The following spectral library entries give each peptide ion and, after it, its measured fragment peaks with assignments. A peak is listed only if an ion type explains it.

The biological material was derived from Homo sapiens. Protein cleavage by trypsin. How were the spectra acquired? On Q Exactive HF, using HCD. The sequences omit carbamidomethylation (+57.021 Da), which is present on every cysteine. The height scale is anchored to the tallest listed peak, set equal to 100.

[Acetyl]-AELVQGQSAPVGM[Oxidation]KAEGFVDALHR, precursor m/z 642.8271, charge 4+
101.071,12.5 = imm(Q)
102.056,23.9 = imm(E)
114.055,33.4 = b1
120.081,30.3 = imm(F)
175.119,20.8 = y1
186.087,20.8 = QG internal
228.134,21.5 = VQ internal
243.098,100.0 = b2
328.188,37.9 = a3
356.182,75.4 = b3
455.255,19.9 = b4
496.297,22.1 = y4
548.290,14.8 = y15³⁺
611.329,24.5 = y5
723.861,15.8 = y13²⁺
773.394,16.1 = y14²⁺
789.921,28.4 = y15-CH4SO²⁺
821.922,74.9 = y15²⁺
857.445,19.2 = y16²⁺
900.958,30.4 = y17²⁺
914.482,17.2 = y8
993.495,26.9 = y19²⁺
Confidence: confident, 99%

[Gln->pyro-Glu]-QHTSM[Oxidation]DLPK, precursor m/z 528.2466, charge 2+
110.072,17.8 = imm(H)
129.103,30.5 = y1-H2O
147.113,31.8 = y1
221.104,47.1 = a2
226.154,27.1 = y2-H2O
244.166,100.0 = y2
249.099,75.6 = b2
350.148,40.3 = b3
357.252,23.0 = y3
496.248,26.5 = precursor-CH4SO²⁺
519.239,19.9 = precursor-H2O²⁺
635.245,13.2 = b6-CH4SO
642.348,19.0 = y6-CH4SO
681.230,14.2 = b6-H2O
699.242,43.5 = b6
706.345,20.9 = y6
743.394,20.8 = y7-CH4SO
807.388,27.3 = y7
Confidence: confident, 99%

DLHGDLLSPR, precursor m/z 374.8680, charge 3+
110.072,14.1 = imm(H)
175.120,39.1 = y1
201.123,100.0 = a2
229.117,11.6 = b2
272.174,17.8 = y2
359.204,55.9 = y3
538.227,23.8 = b5
651.311,13.8 = b6
Confidence: confident, 99%